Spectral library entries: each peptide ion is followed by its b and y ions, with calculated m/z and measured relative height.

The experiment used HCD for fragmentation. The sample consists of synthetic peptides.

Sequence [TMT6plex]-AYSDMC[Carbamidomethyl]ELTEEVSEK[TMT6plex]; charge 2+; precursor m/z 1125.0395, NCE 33
```text
301.207 | 58% = b1
376.276 | 71% = y1
464.271 | 31% = b2
505.318 | 31% = y2
551.303 | 15% = b3
592.350 | 67% = y3
666.330 | 100% = b4
691.419 | 43% = y4
797.370 | 28% = b5
820.461 | 30% = y5
949.504 | 22% = y6
1050.552 | 37% = y7
1086.443 | 55% = b7
1163.636 | 25% = y8
1199.527 | 20% = b8
1292.678 | 12% = y9
1429.618 | 11% = b10
1452.709 | 15% = y10
1558.660 | 16% = b11
1583.749 | 22% = y11
1657.729 | 14% = b12
```

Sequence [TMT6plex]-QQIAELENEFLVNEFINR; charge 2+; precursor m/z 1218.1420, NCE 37
```text
175.119 | 19% = y1
289.162 | 7% = y2
358.229 | 74% = b1
402.246 | 7% = y3
486.287 | 100% = b2
549.314 | 27% = y4
599.371 | 49% = b3
670.409 | 35% = b4
678.357 | 6% = y5
792.400 | 14% = y6
799.451 | 45% = b5
891.468 | 10% = y7
912.535 | 17% = b6
1004.552 | 7% = y8
1041.578 | 14% = b7
1151.621 | 10% = y9
1155.621 | 6% = b8
1280.663 | 3% = y10
1284.663 | 8% = b9
1394.706 | 7% = y11
1431.732 | 5% = b10
1523.749 | 5% = y12
1544.816 | 3% = b11
1636.833 | 5% = y13
1643.884 | 1% = b12
1765.875 | 2% = y14
1836.913 | 3% = y15
1949.997 | 1% = y16
```

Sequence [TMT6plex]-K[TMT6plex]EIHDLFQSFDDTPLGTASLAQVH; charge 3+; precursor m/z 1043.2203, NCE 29
```text
156.077 | 69% = y1
255.145 | 31% = y2
383.204 | 12% = y3
454.241 | 25% = y4
483.810 | 12% = b4^2
541.324 | 75% = b5^2
547.304 | 6% = y11^2
567.325 | 6% = y5
597.866 | 50% = b6^2
654.357 | 12% = y6
671.400 | 56% = b7^2
725.394 | 6% = y7
735.429 | 75% = b8^2
778.945 | 31% = b9^2
826.442 | 6% = y8
852.480 | 19% = b10^2
883.463 | 19% = y9
909.993 | 56% = b11^2
967.507 | 88% = b12^2
996.547 | 19% = y10
1018.030 | 100% = b13^2
1081.641 | 6% = b5
1093.600 | 62% = y11
1123.099 | 25% = b15^2
1151.610 | 6% = b16^2
1194.648 | 25% = y12
1237.652 | 12% = b18^2
1281.168 | 6% = b19^2
1309.675 | 6% = y13
1337.710 | 6% = b20^2
1373.229 | 12% = b21^2
1424.702 | 12% = y14
1437.258 | 6% = b22^2
1486.792 | 12% = b23^2
1658.802 | 6% = y16
```

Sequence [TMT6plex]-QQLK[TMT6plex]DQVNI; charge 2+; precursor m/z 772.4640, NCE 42
```text
246.145 | 4% = y2
358.229 | 40% = b1
473.282 | 5% = y6^2
478.818 | 12% = b4^2
486.287 | 40% = b2
536.332 | 100% = b5^2
599.371 | 18% = b3
600.361 | 43% = b6^2
649.895 | 10% = b7^2
706.917 | 10% = b8^2
945.557 | 8% = y6
1058.641 | 4% = y7
1071.656 | 4% = b5
1199.715 | 4% = b6
```

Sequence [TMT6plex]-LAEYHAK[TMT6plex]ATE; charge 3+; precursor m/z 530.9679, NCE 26
```text
422.232 | 85% = b5^2
443.253 | 26% = y6^2
457.750 | 41% = b6^2
524.785 | 100% = y7^2
543.334 | 82% = b3
636.379 | 10% = b7^2
677.403 | 32% = y4
706.397 | 42% = b4
748.440 | 49% = y5
```

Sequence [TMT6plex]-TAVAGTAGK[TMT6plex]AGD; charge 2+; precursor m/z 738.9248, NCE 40
```text
331.218 | 63% = b1
402.255 | 100% = b2
501.323 | 85% = b3
572.361 | 46% = b4
608.377 | 27% = b9^2
619.361 | 17% = y4
629.382 | 21% = b5
643.895 | 11% = b10^2
672.406 | 8% = b11^2
676.383 | 36% = y5
730.430 | 30% = b6
747.420 | 28% = y6
801.467 | 12% = b7
848.468 | 11% = y7
858.488 | 10% = b8
905.489 | 42% = y8
976.526 | 39% = y9
1075.594 | 16% = y10
1146.632 | 14% = y11
```

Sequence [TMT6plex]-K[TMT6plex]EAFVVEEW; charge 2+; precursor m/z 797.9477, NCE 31
```text
205.097 | 10% = y1
334.140 | 3% = y2
463.182 | 1% = y3
467.792 | 36% = b4^2
517.326 | 77% = b5^2
562.251 | 1% = y4
566.860 | 69% = b6^2
587.428 | 4% = b1
631.381 | 100% = b7^2
695.903 | 100% = b8^2
716.471 | 6% = b2
787.508 | 8% = b3
934.576 | 19% = b4
1033.645 | 27% = b5
1132.713 | 20% = b6
1261.756 | 17% = b7
1390.798 | 7% = b8
```

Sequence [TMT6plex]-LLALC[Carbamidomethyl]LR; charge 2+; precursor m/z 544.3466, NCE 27
```text
175.119 | 80% = y1
288.203 | 12% = y2
343.254 | 70% = b1
448.234 | 8% = y3
456.338 | 38% = b2
527.375 | 58% = b3
561.318 | 13% = y4
632.355 | 42% = y5
640.460 | 87% = b4
745.439 | 100% = y6
800.490 | 99% = b5
913.574 | 41% = b6
```

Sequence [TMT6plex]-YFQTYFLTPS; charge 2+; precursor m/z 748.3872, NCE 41
```text
203.103 | 100% = y2
304.150 | 6% = y3
393.234 | 36% = b1
540.302 | 41% = b2
668.361 | 71% = b3
769.408 | 97% = b4
932.472 | 62% = b5
1079.540 | 25% = b6
1192.624 | 3% = b7
```

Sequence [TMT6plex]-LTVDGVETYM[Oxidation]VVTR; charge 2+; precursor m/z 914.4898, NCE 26
```text
175.119 | 14% = y1
276.167 | 3% = y2
343.254 | 39% = b1
375.235 | 3% = y3
444.302 | 17% = b2
474.303 | 2% = y4
543.370 | 18% = b3
658.397 | 100% = b4
715.419 | 8% = b5
784.402 | 3% = y6
814.487 | 14% = b6
885.450 | 12% = y7
943.530 | 15% = b7
1014.492 | 8% = y8
1044.578 | 6% = b8
1113.561 | 2% = y9
1170.582 | 57% = y10
1207.641 | 3% = b9
1285.609 | 12% = y11
1354.676 | 3% = b10
1384.678 | 7% = y12
1453.745 | 4% = b11
1485.725 | 22% = y13
1552.813 | 3% = b12
1653.861 | 3% = b13
```

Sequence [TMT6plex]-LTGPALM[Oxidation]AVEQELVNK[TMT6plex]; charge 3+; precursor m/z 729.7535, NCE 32
```text
343.254 | 4% = b1
376.276 | 43% = y1
444.302 | 4% = b2
490.319 | 100% = y2
589.387 | 69% = y3
669.413 | 29% = b5
702.471 | 41% = y4
782.497 | 40% = b6
831.514 | 23% = y5
929.533 | 21% = b7
959.572 | 19% = y6
1000.570 | 31% = b8
1088.615 | 26% = y7
1099.638 | 32% = b9
1187.683 | 2% = y8
1228.681 | 21% = b10
```